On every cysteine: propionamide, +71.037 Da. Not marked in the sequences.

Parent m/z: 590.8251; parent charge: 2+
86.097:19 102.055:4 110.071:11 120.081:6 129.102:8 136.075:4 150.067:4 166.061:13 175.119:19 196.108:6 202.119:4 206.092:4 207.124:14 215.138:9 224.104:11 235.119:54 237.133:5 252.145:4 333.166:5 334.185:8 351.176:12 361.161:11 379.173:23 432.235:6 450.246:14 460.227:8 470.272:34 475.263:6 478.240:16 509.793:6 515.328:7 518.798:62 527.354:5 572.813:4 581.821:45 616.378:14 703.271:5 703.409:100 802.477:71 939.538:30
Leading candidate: GSPHVSTAAVVR - 99%
Modified residues: none | Calculated monoisotopic mass: 1179.6360 Da | Precursor error: -0.3 ppm | Backbone bonds with an ion: 7 of 11 | Taxon: Bos taurus | Neutral mass: 1179.636 Da | Specificity: one end was not made by the enzyme | Residues whose order the peaks leave open: G1-S2, A8-V11
Marked peaks:
110.071	immonium H
175.119	y_1
207.124	internal-PH-CO
224.104	b_3-H2O
235.119	internal-PH
237.133	internal-HV
334.185	internal-PHV
351.176	a_4
361.161	b_4-H2O
379.173	b_4
450.246	a_5
460.227	b_5-H2O
470.272	y_9²⁺
478.240	b_5
509.793	y_10-H2O²⁺
515.328	y_5
518.798	y_10²⁺
581.821	prec-H2O²⁺
616.378	y_6
703.409	y_7
802.477	y_8
939.538	y_9

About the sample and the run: The sample derives from Bos taurus. Conditions of this sample: strain: German Holstein; material: kidney cortex and medulla; medium: total mixed ration, 15% crude protein. Protease: trypsin. The mass spectrometer was Q Exactive HF.